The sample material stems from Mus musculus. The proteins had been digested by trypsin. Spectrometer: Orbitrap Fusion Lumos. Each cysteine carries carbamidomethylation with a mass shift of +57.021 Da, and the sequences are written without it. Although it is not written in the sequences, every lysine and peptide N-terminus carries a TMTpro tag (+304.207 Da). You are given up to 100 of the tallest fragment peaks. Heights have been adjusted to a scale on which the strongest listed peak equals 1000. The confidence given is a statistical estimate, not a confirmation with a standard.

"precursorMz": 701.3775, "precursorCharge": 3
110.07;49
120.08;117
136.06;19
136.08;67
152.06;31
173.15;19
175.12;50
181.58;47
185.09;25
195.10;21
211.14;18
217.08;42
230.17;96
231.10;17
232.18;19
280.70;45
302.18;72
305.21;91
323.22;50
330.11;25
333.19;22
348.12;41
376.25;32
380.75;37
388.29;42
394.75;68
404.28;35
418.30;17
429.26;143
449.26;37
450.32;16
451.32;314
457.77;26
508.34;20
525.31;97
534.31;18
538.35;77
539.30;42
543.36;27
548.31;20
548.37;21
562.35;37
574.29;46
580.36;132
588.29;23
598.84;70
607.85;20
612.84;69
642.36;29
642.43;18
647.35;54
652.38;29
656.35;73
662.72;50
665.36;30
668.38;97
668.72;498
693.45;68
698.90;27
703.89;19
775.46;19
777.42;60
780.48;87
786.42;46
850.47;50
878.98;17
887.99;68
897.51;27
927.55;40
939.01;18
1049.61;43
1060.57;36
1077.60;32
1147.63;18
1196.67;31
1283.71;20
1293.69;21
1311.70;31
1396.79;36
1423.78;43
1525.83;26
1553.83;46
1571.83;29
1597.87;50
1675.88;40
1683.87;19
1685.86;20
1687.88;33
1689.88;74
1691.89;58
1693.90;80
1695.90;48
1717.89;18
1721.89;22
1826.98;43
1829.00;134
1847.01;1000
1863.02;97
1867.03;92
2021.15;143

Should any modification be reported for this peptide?
Yes, the peptide is modified: phosphorylation on S5.

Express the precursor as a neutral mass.
The neutral mass is 2101.111 Da, from (m/z − 1.00728) × 3.

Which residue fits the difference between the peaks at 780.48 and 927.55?
Measured gap 147.07 versus residue mass 147.07: a match to phenylalanine (F).

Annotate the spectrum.
  451.32 y1
  580.36 y2
  693.45 y3
  780.48 y4
  927.55 y5
  1147.63 y7
  404.28 b1
  280.70 b2 2+
  394.75 b4 2+
  588.29 b7 2+
  562.35 y2-H2O
  543.36 b2-NH3
  642.43 b3-NH3
  429.26 b5-H3PO4 2+
  457.77 b6-H3PO4 2+
  1077.60 b7-H3PO4
  539.30 b7-H3PO4 2+
  612.84 b8-H3PO4 2+
  1311.70 b9-H3PO4
  656.35 b9-H3PO4 2+
  1553.83 b11-H3PO4
  777.42 b11-H3PO4 2+
  668.72 prec-H3PO4 3+
  120.08 immonium F
  136.08 immonium Y
  305.21 cleaved tag

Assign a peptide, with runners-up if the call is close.
VRVES[Phospho]GYFSLEK - confident, 99%

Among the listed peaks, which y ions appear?
y1, y2, y3, y4, y5 and y7.